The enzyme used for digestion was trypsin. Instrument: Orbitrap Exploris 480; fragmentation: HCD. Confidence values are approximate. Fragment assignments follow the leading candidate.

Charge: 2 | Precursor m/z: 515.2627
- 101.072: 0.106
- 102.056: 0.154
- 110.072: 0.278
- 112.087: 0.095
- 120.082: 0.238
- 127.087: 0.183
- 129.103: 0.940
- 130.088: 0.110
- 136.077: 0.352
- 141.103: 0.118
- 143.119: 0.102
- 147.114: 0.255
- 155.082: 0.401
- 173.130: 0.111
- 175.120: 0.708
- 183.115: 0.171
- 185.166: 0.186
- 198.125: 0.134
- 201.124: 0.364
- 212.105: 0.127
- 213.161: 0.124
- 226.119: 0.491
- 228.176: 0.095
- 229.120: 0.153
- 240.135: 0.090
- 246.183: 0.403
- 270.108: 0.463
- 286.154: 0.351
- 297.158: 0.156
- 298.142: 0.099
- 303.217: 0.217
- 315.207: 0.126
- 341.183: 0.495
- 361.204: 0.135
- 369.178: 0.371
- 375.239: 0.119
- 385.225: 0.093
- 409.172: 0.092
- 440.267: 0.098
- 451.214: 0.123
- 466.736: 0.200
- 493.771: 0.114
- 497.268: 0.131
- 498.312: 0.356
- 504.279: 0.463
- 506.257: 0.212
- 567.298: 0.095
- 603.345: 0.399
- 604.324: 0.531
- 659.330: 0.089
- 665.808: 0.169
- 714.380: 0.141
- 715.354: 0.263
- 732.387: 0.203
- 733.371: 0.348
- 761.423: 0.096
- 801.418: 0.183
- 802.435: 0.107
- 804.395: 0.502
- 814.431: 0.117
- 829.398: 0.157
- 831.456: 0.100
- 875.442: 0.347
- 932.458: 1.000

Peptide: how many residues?
Length: 9 residues.

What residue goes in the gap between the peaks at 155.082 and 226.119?
Here the gap is 71.037, a match for alanine (A) with its residue mass of 71.037.

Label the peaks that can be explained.
147.114 is y_1, 303.217 is y_2, 604.324 is y_4, 733.371 is y_5, 804.395 is y_6, 875.442 is y_7, 932.458 is y_8, 466.736 is y_8 2+, 155.082 is b_2, 226.119 is b_3, 297.158 is b_4, 129.103 is y_1-H2O, 130.088 is y_1-NH3, 715.354 is y_5-H2O, 127.087 is a_2, 198.125 is a_3, 506.257 is precursor-H2O 2+, 102.056 is imm(E), 112.087 is imm(R-NH3)

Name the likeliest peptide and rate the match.
- PGAAEWDRK	high, 99%

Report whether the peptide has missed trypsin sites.
Yes, 1; the enzyme did not cut after R8.